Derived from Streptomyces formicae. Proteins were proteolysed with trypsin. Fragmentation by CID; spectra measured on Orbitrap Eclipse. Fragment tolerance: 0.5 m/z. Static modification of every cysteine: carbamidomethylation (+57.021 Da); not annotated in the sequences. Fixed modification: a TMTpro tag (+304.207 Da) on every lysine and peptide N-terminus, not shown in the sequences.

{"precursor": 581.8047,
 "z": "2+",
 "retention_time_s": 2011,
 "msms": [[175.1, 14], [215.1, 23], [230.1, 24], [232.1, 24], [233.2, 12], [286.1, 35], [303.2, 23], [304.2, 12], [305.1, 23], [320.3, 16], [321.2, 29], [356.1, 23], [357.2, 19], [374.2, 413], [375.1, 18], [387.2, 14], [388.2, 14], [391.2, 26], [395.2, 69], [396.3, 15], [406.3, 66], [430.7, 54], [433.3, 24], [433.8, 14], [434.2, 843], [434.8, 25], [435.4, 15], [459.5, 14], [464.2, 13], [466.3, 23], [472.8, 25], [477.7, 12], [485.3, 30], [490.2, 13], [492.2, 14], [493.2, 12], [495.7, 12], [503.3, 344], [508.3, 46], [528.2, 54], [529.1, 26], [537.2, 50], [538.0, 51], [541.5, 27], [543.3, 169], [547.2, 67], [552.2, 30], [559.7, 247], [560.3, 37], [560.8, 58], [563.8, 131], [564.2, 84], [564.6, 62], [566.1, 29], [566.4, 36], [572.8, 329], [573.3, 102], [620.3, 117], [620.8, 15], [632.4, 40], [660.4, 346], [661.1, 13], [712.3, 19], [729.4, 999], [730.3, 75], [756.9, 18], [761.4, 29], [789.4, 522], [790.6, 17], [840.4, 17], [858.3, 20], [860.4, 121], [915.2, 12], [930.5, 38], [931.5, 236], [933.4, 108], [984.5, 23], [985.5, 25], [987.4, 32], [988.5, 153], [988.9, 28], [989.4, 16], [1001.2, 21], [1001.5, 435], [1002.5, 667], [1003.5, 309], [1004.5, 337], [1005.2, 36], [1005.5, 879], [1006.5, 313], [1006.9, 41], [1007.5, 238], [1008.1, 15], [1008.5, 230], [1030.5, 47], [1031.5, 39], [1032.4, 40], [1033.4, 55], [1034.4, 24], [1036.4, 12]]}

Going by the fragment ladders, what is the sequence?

Charge 2+ and m/z 581.8047 put the neutral mass of the precursor at 1161.595 Da.

The y-ion series, read from the C-terminus, with a start of 19.018 (water plus a proton):
y2 232.1: +213.1 = a mass that would fit G + R, or N + V
y3 303.2: +71.1 = A
y4 374.2: +71.0 = A
y5 503.3: +129.1 = E
y7 729.4: +226.1 = a mass that would fit E + P, or L/I + L/I
The whole peptide (MH+) lies 433.2 above the last y ion, matching E with the terminal +304.21

b series, reading in from the N-terminus, initial value a proton (1.007):
b1 434.2: +433.2 = E with the terminal +304.21
b3 660.4: +226.2 = a mass that would fit E + P, or L/I + L/I
b4 789.4: +129.0 = E
b5 860.4: +71.0 = A
b6 931.5: +71.1 = A
b7 988.5: +57.0 = G
Whole peptide (MH+, less water) minus the last b ion: 156.1 = R

From these steps alone: E[226.2 Da]EAAGR.

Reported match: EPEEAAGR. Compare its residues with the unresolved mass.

226.2 = PE (calculated 226.095)
Calculated mass 1161.595 Da; observed 1161.595 Da.

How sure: firm
Peak labels: y2 = 232.1; y3 = 303.2; y4 = 374.2; y5 = 503.3; y7 = 729.4; b1 = 434.2; b3 = 660.4; b4 = 789.4; b5 = 860.4; b6 = 931.5; b7 = 988.5; y2-NH3 = 215.1; y3-NH3 = 286.1; y5-H2O = 485.3; a1 = 406.3; a4 = 761.4; prec-H2O(2+) = 572.8; y4 isotope = 375.1; y7 isotope = 730.3; b4 isotope = 790.6